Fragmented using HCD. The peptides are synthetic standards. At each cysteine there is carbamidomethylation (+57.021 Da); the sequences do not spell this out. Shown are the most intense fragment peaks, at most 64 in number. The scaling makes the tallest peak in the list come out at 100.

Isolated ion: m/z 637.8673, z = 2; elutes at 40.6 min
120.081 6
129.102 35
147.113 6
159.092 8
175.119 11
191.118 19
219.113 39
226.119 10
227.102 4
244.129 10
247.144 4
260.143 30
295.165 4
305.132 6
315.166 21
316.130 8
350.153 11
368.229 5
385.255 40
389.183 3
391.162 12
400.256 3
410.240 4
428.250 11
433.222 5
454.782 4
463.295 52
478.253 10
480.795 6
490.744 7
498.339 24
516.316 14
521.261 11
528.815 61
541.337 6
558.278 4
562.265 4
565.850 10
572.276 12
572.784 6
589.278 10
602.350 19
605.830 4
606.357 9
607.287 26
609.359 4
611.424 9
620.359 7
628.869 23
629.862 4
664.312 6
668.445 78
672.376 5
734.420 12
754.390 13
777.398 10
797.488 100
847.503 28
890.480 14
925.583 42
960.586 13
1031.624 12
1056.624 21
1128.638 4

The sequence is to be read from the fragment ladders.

The precursor ion (m/z 637.8673, charge 2+) has a neutral mass of 1273.720 Da.

Here is the y series, read from the C-terminus and starting from water plus a proton (19.018):
y1 175.119: +156.101 = R
y3 385.255: +210.136 = possibly L/I + P
y4 498.339: +113.084 = L/I
y5 611.424: +113.085 = L/I
y6 668.445: +57.021 = G
y7 797.488: +129.043 = E
y8 925.583: +128.095 = K
y9 1056.624: +131.041 = M
Gap from the last y ion to MH+: 218.10 = possibly A + F

b ions in order from the N-terminus, measured from a proton (1.007):
b2 219.113: +218.106 = possibly A + F
b3 350.153: +131.040 = M
b4 478.253: +128.100 = K
b5 607.287: +129.034 = E
b6 664.312: +57.025 = G
b7 777.398: +113.086 = L/I
b8 890.480: +113.082 = L/I
Spacing between the final b ion and MH+ minus water: 366.24 = residues left unassigned

Result: {218.106}MKEGLL{210.136}R, incomplete where a mass is shown. Leu and Ile weigh the same, so both are written L.

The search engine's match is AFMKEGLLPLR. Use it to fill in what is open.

AF accounts for the 218.106 gap (calc. 218.106).
PL accounts for the 210.136 gap (calc. 210.137).
The whole peptide comes to 1273.722 Da, against 1273.720 measured.

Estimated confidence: 99%
Fragment ions: 175.12 [y1]; 385.26 [y3]; 498.34 [y4]; 611.42 [y5]; 668.45 [y6]; 797.49 [y7]; 925.58 [y8]; 463.30 [y8++]; 1056.62 [y9]; 528.82 [y9++]; 602.35 [y10++]; 219.11 [b2]; 350.15 [b3]; 478.25 [b4]; 607.29 [b5]; 664.31 [b6]; 777.40 [b7]; 890.48 [b8]; 368.23 [y3-NH3]; 454.78 [y8-NH3++]; 589.28 [b5-H2O]; 191.12 [a2]; 628.87 [precursor-H2O++]; 260.14 [MK internal]; 315.17 [KEG internal]; 389.18 [MKE internal]; 428.25 [KEGL internal]; 120.08 [imm. F]